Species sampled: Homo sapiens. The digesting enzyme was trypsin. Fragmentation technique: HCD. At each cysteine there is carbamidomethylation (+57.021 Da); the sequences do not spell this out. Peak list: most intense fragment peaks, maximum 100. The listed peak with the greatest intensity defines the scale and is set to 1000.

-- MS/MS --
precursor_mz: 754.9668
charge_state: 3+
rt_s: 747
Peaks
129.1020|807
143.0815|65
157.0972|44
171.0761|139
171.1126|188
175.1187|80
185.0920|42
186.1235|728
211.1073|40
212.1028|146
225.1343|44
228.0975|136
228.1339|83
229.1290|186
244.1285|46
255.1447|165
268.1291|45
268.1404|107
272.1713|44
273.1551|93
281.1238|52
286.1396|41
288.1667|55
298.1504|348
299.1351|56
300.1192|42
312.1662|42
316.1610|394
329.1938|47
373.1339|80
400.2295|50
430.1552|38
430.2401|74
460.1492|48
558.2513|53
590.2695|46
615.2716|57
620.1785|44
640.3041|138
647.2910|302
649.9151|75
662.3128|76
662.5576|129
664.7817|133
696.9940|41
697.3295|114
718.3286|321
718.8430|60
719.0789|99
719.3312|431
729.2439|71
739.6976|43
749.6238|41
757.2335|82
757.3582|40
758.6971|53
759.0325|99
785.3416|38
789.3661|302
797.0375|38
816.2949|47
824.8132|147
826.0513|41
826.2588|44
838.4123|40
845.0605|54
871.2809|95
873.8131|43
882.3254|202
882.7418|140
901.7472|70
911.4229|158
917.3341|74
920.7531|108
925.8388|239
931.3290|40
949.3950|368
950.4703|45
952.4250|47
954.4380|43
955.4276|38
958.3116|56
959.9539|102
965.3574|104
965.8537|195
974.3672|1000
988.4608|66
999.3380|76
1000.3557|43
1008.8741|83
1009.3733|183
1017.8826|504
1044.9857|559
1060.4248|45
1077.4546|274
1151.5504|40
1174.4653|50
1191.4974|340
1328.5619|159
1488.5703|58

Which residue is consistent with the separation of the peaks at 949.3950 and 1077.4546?
Between the peaks lies a gap of 128.0596, matching glutamine (Q), for which the residue mass is 128.0586.

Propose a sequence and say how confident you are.
#1 (+43.01)-GKSPSDCCHNQCAAGCTGPR, probability 0.99

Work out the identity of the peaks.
{"int. AA": 143.08, "int. SP-CO": 157.10, "y_1": 175.12, "int. SP": 185.09, "b_2-NH3": 212.10, "b_2": 229.13, "y_2-NH3": 255.14, "y_2": 272.17, "a_3": 288.17, "b_3-H2O": 298.15, "b_3-NH3": 299.14, "int. PSD": 300.12, "y_3-NH3": 312.17, "b_3": 316.16, "y_3": 329.19, "y_4": 430.24, "int. PSDC": 460.15, "y_5": 590.27, "b_6": 615.27, "int. PSDCC": 620.18, "y_6": 647.29, "y_17+++": 649.92, "y_12++": 664.78, "y_7": 718.33, "int. PSDCCH": 757.23, "y_8": 789.37, "y_14-NH3++": 816.29, "y_14++": 824.81, "y_15-NH3++": 873.81, "y_15++": 882.33, "b_16++": 917.33, "y_16++": 925.84, "y_9": 949.40, "y_17-H2O++": 965.36, "y_17-NH3++": 965.85, "y_17++": 974.37, "y_18-H2O++": 1008.87, "y_18-NH3++": 1009.37, "y_18++": 1017.88, "y_10-NH3": 1060.42, "y_10": 1077.45, "y_11-NH3": 1174.47, "y_11": 1191.50, "y_12": 1328.56}